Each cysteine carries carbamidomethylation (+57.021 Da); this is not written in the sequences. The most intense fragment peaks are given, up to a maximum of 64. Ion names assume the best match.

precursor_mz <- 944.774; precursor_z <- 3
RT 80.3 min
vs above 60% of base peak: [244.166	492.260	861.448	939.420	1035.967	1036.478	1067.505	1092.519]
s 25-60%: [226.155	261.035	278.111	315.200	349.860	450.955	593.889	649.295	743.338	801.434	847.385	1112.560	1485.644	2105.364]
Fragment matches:
- 226.155: y2-H2O
- 244.166: y2
- 278.111: b2
- 315.200: y3
- 492.260: y9 2+
- 649.295: b5
- 743.338: y13 2+
- 861.448: b7
- 1035.967: y18 2+
- 1036.478: y18 2+ isotope
- 1092.519: y19 2+
- 1112.560: y10
- 1485.644: y13
Call: NYQDKLVEDEIDEEEGPQKEEAPK
Match confidence: 0.90
Mods: none
Chemical formula: C120H186N30O49
Bond coverage: 9 of 23
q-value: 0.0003
Protein match: Sister chromatid cohesion protein PDS5 (PDS5, Q04264)
Position in protein: 1079-1102
Organism: Saccharomyces cerevisiae
Precursor neutral mass: 2831.300 Da
Order taken from the database: N1-Y2, Q3-K5, E8-I11, D12-E14, G16-E21, P23-K24

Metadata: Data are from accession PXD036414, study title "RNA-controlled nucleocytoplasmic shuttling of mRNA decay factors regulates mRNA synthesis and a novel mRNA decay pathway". Taxonomy: Saccharomyces cerevisiae. Experimental condition: treatment: anti-FLAG pull-down (bait Xrn1-FLAG); extract: SDS-PAGE in-gel tryptic digest. Protease: trypsin. The peptide ions were fragmented by HCD; the mass spectrometer was Q Exactive.